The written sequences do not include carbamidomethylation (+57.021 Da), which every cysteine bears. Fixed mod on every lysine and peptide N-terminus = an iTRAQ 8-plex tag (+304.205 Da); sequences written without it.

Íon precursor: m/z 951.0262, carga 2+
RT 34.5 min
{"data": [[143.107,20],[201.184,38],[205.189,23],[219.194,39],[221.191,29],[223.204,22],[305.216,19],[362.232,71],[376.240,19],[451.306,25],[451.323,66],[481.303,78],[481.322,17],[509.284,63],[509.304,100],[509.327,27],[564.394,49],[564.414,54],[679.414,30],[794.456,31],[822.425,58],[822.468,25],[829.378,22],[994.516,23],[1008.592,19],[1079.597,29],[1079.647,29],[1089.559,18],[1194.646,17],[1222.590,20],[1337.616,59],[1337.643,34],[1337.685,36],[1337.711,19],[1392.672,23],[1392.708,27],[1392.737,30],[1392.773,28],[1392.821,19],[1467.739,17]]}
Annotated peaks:
mz,ion
509.304,b2
481.303,a2
362.232,b1
451.323,y1
822.425,b5
564.394,y2
1337.643,b10
794.456,y4
1392.737,y10
994.516,b7
1008.592,y6
1194.646,y8
Sequence: GFPTDATLDDIK
P(correct): 0.99
Modified residues: only the fixed ones; Formula: C71[13C]14H137N19[15N]2O27; Calculated monoisotopic mass: 1900.0403 Da; Precursor error: -1.3 ppm; Share of listed intensity explained: 42%; Source protein: Small RNA binding exonuclease protection factor La (SSB, A0ABI7ZJN1); Taxon: Felis catus; Order not shown by the fragments: P3-T4

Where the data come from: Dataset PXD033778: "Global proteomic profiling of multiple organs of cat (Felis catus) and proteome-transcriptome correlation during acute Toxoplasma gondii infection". Sample from Felis catus. Sample details: time: 7 days post-infection. The proteins were cleaved with trypsin. The spectra were recorded on TripleTOF 5600.